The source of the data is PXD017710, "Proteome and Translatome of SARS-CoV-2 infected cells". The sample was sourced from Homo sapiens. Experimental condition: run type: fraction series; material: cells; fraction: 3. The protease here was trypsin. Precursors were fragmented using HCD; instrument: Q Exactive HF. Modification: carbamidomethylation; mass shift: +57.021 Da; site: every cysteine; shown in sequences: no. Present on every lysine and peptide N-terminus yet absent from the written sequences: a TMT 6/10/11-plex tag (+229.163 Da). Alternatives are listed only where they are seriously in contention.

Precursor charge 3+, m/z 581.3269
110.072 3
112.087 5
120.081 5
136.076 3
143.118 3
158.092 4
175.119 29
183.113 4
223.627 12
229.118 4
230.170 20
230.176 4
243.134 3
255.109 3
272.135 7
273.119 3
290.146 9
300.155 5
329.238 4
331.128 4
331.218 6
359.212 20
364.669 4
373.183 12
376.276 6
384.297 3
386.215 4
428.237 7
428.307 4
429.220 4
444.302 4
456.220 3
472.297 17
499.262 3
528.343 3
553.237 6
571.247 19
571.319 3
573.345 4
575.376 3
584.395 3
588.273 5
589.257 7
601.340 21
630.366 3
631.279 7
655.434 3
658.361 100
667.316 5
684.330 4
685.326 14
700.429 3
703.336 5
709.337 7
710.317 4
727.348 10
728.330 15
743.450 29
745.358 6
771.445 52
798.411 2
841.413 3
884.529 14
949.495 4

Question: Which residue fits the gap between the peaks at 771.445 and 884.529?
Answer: Between the peaks lies a gap of 113.084, matching leucine or isoleucine (L/I), for which the residue mass is 113.084.

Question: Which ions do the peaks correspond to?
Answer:
175.119 → y1
290.146 → y2
223.627 → y3²⁺
745.358 → y6
373.183 → y6²⁺
571.319 → y10²⁺
359.212 → b1
472.297 → b2
601.340 → b3
658.361 → b4
771.445 → b5
884.529 → b6
158.092 → y1-NH3
272.135 → y2-H2O
273.119 → y2-NH3
428.237 → y3-H2O
429.220 → y3-NH3
631.279 → y5-NH3
727.348 → y6-H2O
728.330 → y6-NH3
364.669 → y6-NH3²⁺
841.413 → y7-NH3
331.218 → a1
444.302 → a2
573.345 → a3
630.366 → a4
743.450 → a5
243.134 → LE internal
300.155 → LEG internal
456.220 → PSDR internal
571.247 → PSDRD internal
112.087 → Imm-R-NH3
230.170 → intact tag

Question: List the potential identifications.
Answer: ELEGILLPSDRDR, 99%

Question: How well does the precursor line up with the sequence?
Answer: A theoretical m/z of 581.3264 puts the error at +0.9 ppm.

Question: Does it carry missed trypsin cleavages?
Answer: Cleavage was missed after R11, for a total of 1.

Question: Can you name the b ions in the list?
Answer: b1, b2, b3, b4, b5 and b6.

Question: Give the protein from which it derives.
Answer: Protein OS-9 (OS9, Q13438), residues 439 to 451.